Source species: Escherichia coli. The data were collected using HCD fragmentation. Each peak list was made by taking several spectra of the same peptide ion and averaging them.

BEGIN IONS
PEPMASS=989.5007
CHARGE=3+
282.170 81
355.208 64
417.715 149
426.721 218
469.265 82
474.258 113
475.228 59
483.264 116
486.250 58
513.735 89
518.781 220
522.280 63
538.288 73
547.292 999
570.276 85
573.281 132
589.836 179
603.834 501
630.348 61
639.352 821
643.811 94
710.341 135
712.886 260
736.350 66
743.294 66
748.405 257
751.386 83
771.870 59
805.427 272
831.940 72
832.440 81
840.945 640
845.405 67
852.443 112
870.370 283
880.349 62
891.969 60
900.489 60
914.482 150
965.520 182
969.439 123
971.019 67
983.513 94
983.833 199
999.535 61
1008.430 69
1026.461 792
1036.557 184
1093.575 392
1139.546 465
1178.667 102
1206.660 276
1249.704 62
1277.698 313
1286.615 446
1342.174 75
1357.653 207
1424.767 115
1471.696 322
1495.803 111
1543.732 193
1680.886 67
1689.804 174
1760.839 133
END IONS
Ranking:
1. ERVHSAATIAGIAFANAFLGVC[Carbamidomethyl]HSMAHK, high, 98%
Modifications: carbamidomethylation on C22 | Chemical formula: C130H204N40O36S2 | Share of listed intensity explained: 91% | Cleavages seen: 21 of 27 | Protein: Bifunctional aldehyde-alcohol dehydrogenase AdhE (adhE, P0A9Q7) | Protein positions: 701-728 | Taxon: Escherichia coli | Order not fixed by the main ion series: E1-H4, S5-A7, H27-K28
Assignments: 355.208 -> y(3), 486.250 -> y(4), 573.281 -> y(5), 710.341 -> y(6), 870.370 -> y(7), 969.439 -> y(8), 1026.461 -> y(9), 513.735 -> y(9)^2+, 1139.546 -> y(10), 570.276 -> y(10)^2+, 1286.615 -> y(11), 643.811 -> y(11)^2+, 1357.653 -> y(12), 1471.696 -> y(13), 736.350 -> y(13)^2+, 771.870 -> y(14)^2+, 1689.804 -> y(15), 845.405 -> y(15)^2+, 1760.839 -> y(16), 522.280 -> b(4), 751.386 -> b(7), 426.721 -> b(8)^2+, 965.520 -> b(9), 483.264 -> b(9)^2+, 1036.557 -> b(10), 518.781 -> b(10)^2+, 1093.575 -> b(11), 547.292 -> b(11)^2+, 1206.660 -> b(12), 603.834 -> b(12)^2+, 1277.698 -> b(13), 639.352 -> b(13)^2+, 1424.767 -> b(14), 712.886 -> b(14)^2+, 1495.803 -> b(15), 748.405 -> b(15)^2+, 805.427 -> b(16)^2+, 1680.886 -> b(17), 840.945 -> b(17)^2+, 914.482 -> b(18)^2+, 971.019 -> b(19)^2+, 999.535 -> b(20)^2+, 1342.174 -> b(26)^2+, 417.715 -> b(8)-H2O^2+, 474.258 -> b(9)-H2O^2+, 538.288 -> b(11)-H2O^2+, 630.348 -> b(13)-H2O^2+, 831.940 -> b(17)-H2O^2+, 832.440 -> b(17)-NH3^2+, 1178.667 -> a(12), 1249.704 -> a(13), 983.833 -> p-NH3^3+